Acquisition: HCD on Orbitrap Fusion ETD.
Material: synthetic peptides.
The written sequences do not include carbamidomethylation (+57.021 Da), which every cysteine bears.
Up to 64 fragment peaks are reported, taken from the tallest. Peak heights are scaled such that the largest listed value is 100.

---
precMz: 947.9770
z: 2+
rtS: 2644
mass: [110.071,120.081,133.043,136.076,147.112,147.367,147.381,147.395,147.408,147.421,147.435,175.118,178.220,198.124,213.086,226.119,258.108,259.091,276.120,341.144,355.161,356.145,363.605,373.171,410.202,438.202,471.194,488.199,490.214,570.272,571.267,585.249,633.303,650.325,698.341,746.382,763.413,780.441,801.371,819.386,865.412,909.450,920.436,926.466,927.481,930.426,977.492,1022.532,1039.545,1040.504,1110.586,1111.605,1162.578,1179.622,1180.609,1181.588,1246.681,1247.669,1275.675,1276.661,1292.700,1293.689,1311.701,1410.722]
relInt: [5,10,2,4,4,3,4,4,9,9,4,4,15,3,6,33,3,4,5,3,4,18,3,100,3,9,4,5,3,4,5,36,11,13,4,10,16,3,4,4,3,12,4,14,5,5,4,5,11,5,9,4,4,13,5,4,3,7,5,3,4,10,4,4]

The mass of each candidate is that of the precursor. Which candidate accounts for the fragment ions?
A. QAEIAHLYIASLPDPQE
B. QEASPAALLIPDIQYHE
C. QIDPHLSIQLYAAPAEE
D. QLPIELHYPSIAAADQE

The answer is A, QAEIAHLYIASLPDPQE. Counting the matched b and y ions gives 10 for A, 2 for B, 0 for C and 1 for D.

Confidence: confident
Identified fragments:
  110.071 immonium H
  136.076 immonium Y
  198.124 internal PQ-CO
  213.086 internal PD
  226.119 internal PQ
  258.108 y2-H2O+
  259.091 y2-NH3+
  276.120 y2+
  341.144 internal DPQ
  355.161 y3-H2O+
  356.145 y3-NH3+
  373.171 y3+
  438.202 internal PDPQ
  488.199 y4+
  585.249 y5+
  633.303 b6-NH3+
  650.325 b6+
  698.341 y6+
  746.382 b7-NH3+
  763.413 b7+
  909.450 b8-NH3+
  926.466 b8+
  927.481 b8+ 13C
  1022.532 b9-NH3+
  1039.545 b9+
  1110.586 b10+
  1111.605 b10+ 13C
  1179.622 b11-H2O+
  1180.609 b11-NH3+
  1292.700 b12-H2O+
  1293.689 b12-NH3+